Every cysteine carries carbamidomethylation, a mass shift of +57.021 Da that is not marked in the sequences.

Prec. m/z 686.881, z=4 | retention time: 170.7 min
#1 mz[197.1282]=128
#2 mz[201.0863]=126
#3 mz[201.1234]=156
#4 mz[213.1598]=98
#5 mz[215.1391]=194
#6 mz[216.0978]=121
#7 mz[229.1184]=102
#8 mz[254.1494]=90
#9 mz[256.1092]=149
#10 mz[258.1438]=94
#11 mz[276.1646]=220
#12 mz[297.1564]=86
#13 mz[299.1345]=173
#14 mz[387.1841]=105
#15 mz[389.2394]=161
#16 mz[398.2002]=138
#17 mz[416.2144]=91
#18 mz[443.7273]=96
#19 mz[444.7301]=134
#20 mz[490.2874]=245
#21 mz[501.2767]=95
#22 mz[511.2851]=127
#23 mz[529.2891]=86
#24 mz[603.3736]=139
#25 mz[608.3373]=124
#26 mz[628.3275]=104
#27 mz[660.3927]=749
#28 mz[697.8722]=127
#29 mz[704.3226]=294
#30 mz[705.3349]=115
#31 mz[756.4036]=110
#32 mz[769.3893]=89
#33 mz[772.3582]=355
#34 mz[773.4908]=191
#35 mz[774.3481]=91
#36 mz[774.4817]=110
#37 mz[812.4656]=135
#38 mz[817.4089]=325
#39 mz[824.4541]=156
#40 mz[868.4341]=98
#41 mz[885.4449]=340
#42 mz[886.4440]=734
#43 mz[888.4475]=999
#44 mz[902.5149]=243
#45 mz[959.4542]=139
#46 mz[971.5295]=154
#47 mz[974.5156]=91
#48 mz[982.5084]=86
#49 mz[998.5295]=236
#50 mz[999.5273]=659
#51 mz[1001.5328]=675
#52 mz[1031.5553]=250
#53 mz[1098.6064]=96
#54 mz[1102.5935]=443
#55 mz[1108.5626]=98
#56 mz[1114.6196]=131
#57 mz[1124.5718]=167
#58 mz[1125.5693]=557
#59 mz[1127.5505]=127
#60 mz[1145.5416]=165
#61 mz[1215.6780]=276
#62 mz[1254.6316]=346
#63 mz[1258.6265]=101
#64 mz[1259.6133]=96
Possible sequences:
#1 KAM[Oxidation]LEDIAILTGGTVIAEEIGLTLEK 99%
Mods: oxidation on M3
Calculated mass: 2743.4929 Da
Bond coverage: 14 of 25
Residues whose order the peaks leave open: K1-D6, G12-I16, L24-K26
What each peak is:
197.1282	int. LT-H2O
201.0863	int. AE
201.1234	int. TV
213.1598	int. VI
215.1391	int. LT
216.0978	int. TGG
229.1184	int. DI
258.1438	y2-H2O
389.2394	y3
444.7301	b8++
490.2874	y4
501.2767	b9++
603.3736	y5
608.3373	b11++
628.3275	b12-NH3++
660.3927	y6
704.3226	b6
756.4036	b15-H2O++
773.4908	y7
817.4089	b7
824.4541	b8-CH4SO
888.4475	b8
902.5149	y8
1001.5328	b9
1031.5553	y9
1102.5935	y10
1114.6196	b10
1215.6780	b11

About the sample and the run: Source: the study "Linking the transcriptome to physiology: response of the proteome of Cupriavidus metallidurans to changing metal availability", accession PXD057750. This sample is of Cupriavidus metallidurans CH34 origin. The digestion used trypsin. Fragment spectra were generated by HCD and measured on Orbitrap Exploris 480.